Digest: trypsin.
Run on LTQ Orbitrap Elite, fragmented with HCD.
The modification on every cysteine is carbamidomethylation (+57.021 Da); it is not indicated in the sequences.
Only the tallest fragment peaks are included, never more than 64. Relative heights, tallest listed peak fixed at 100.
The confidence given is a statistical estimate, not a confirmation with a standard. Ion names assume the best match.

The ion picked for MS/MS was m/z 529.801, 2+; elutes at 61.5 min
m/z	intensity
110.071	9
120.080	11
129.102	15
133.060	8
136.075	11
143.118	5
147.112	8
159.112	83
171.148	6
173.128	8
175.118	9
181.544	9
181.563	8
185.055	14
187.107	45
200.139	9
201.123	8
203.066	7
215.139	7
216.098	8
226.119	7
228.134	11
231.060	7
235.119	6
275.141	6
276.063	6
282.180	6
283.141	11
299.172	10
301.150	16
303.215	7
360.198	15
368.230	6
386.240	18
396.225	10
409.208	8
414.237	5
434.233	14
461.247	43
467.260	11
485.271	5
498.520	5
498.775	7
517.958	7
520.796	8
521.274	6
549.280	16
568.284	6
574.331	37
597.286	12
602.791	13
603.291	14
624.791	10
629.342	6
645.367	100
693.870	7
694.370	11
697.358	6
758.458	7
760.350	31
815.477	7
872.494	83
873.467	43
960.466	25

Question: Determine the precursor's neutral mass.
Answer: The calculation (m/z − 1.00728) × 2 returns 1057.587 Da.

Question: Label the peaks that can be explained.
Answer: y1-H2O at 129.102, y1 at 147.112, a2 at 159.112, b2 at 187.107, int SGA at 216.098, b3-H2O at 226.119, int GAGL at 299.172, y2 at 303.215, b6-H2O at 467.260, b6 at 485.271, prec-H2O++ at 520.796, y5 at 574.331, y8 at 815.477, y9 at 872.494

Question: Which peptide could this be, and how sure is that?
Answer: VSGAGLSPSRK (fairly confident, 95%)

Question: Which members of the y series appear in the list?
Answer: y1, y2, y5, y8 and y9.

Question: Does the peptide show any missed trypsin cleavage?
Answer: The number of missed sites is 1: after R10.

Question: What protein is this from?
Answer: 182 kDa tankyrase-1-binding protein (Tnks1bp1, P58871), residues 1125 to 1135.

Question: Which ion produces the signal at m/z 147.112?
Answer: mz=147.112; ion=y1; description=the last residue (K), charge 1+